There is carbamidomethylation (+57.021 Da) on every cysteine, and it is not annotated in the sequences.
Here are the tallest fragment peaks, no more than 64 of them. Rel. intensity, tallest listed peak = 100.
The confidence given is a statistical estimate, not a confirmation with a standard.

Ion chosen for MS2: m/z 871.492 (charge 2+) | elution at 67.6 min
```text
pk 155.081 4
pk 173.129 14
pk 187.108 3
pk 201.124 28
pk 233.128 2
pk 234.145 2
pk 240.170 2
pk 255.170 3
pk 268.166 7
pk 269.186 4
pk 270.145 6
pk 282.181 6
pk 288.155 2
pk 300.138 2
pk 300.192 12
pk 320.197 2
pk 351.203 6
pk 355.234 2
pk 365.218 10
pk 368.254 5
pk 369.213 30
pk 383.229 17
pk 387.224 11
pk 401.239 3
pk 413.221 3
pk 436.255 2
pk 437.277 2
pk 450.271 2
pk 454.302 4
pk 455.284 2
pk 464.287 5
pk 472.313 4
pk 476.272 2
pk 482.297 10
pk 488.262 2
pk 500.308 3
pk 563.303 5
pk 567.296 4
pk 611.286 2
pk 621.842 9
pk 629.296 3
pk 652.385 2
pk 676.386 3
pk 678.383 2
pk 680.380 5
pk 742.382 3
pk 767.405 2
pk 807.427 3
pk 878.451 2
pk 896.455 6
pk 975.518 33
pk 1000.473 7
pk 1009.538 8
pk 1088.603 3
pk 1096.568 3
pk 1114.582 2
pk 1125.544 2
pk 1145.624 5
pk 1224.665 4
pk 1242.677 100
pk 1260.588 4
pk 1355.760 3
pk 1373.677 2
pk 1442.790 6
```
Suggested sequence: SLVSLPGLPAMISEISK [confident, 99%]
Modified residues: none; Formula: C78H136N18O24S; Calculated monoisotopic mass: 1740.9696 Da; Intensity explained: 75%; Cleavages seen: 12 of 16; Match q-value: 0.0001; Source protein: Transcription termination/antitermination protein NusA (nusA, P72688); Location: 2-18; Neutral mass: 1740.969 Da; Residues whose order the peaks leave open: S1-L2, P9-A10, E14-I15, S16-K17
What each peak is:
```text
pk 155.081 4 = internal-PG
pk 173.129 14 = a2
pk 187.108 3 = internal-VS
pk 201.124 28 = b2
pk 233.128 2 = ?
pk 234.145 2 = y2
pk 240.170 2 = ?
pk 255.170 3 = ?
pk 268.166 7 = internal-LPG
pk 269.186 4 = ?
pk 270.145 6 = ?
pk 282.181 6 = b3-H2O
pk 288.155 2 = ?
pk 300.138 2 = internal-PAM
pk 300.192 12 = b3
pk 320.197 2 = ?
pk 351.203 6 = ?
pk 355.234 2 = ?
pk 365.218 10 = internal-PGLP
pk 368.254 5 = ?
pk 369.213 30 = b4-H2O
pk 383.229 17 = ?
pk 387.224 11 = b4
pk 401.239 3 = ?
pk 413.221 3 = internal-LPAM
pk 436.255 2 = internal-PGLPA
pk 437.277 2 = ?
pk 450.271 2 = ?
pk 454.302 4 = ?
pk 455.284 2 = ?
pk 464.287 5 = ?
pk 472.313 4 = a5
pk 476.272 2 = y4
pk 482.297 10 = b5-H2O
pk 488.262 2 = y9^2
pk 500.308 3 = b5
pk 563.303 5 = y5
pk 567.296 4 = internal-PGLPAM
pk 611.286 2 = ?
pk 621.842 9 = y12^2
pk 629.296 3 = internal-PAMISE
pk 652.385 2 = ?
pk 676.386 3 = y6
pk 678.383 2 = y13^2
pk 680.380 5 = ?
pk 742.382 3 = ?
pk 767.405 2 = ?
pk 807.427 3 = y7
pk 878.451 2 = ?
pk 896.455 6 = ?
pk 975.518 33 = y9
pk 1000.473 7 = ?
pk 1009.538 8 = ?
pk 1088.603 3 = y10
pk 1096.568 3 = ?
pk 1114.582 2 = ?
pk 1125.544 2 = ?
pk 1145.624 5 = y11
pk 1224.665 4 = y12-H2O
pk 1242.677 100 = y12
pk 1260.588 4 = ?
pk 1355.760 3 = y13
pk 1373.677 2 = ?
pk 1442.790 6 = y14
```

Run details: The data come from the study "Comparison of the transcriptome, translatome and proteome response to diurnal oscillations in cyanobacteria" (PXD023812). The biological source of the sample is Synechocystis sp. PCC 6803 substr. GT-I. Conditions of this sample: strain: PCC 6803 substrain GT-I; material: cells; medium: BG-11; setting: turbidostat photobioreactor, artificial day-night light regime, 7% CO2. The digesting enzyme was trypsin. Tandem mass spectra were obtained on Q Exactive HF by means of HCD fragmentation.